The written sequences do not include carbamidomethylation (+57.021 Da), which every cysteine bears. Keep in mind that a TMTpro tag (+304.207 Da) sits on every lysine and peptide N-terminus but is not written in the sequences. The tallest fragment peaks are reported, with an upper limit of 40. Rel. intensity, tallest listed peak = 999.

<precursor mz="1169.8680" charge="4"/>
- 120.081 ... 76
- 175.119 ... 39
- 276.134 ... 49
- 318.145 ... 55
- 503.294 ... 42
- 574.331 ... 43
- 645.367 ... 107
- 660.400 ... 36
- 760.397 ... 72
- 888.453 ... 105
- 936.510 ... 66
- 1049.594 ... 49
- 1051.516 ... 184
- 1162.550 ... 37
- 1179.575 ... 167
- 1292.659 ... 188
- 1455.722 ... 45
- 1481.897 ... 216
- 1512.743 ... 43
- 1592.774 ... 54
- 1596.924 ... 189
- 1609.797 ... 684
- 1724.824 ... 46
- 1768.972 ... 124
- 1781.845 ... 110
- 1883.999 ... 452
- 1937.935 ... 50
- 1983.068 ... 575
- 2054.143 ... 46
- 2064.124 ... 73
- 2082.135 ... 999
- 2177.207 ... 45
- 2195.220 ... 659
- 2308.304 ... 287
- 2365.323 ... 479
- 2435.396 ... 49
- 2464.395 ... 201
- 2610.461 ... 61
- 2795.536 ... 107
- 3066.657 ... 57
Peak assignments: 175.119 -> y1; 503.294 -> y4; 574.331 -> y5; 645.367 -> y6; 760.397 -> y7; 888.453 -> y8; 1051.516 -> y9; 1179.575 -> y10; 1292.659 -> y11; 1455.722 -> y12; 1512.743 -> y13; 1609.797 -> y14; 1724.824 -> y15; 1781.845 -> y16; 1937.935 -> y18; 660.400 -> b3; 936.510 -> b5; 1049.594 -> b6; 1481.897 -> b7; 1596.924 -> b8; 1768.972 -> b10; 1883.999 -> b11; 1983.068 -> b12; 2082.135 -> b13; 2195.220 -> b14; 2308.304 -> b15; 2365.323 -> b16; 2464.395 -> b17; 1162.550 -> y10-17; 1592.774 -> y14-17; 2064.124 -> b13-18; 2177.207 -> b14-18; 2054.143 -> a13; 276.134 -> internal FQ; 318.145 -> internal PGY; 120.081 -> imm F
Call: QVQEFLKDGDDVVILGVFQGVGDPGYLQYQDAANTLR
Reliability: very strong, 98%
Mods: only the fixed ones | Calculated mass: 4675.4419 Da | Error: +0.2 ppm | Matched intensity: 96% | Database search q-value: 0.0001 | Source protein: Protein disulfide-isomerase A4 (Pdia4, P38659) | Position in protein: 293-329 | Residues the ladder does not order: Q1-Q3, E4-F5, G9-D10, F18-Q19, G20-V21, N34-L36

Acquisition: Sample source (organism): Rattus norvegicus. Conditions of this sample: material: hippocampus; time: aged (70 weeks old at start); tmt mix: ethanol gavage and water gavage rats; fraction: 3. Digestion was done with trypsin. Analysis was carried out on Q Exactive HF.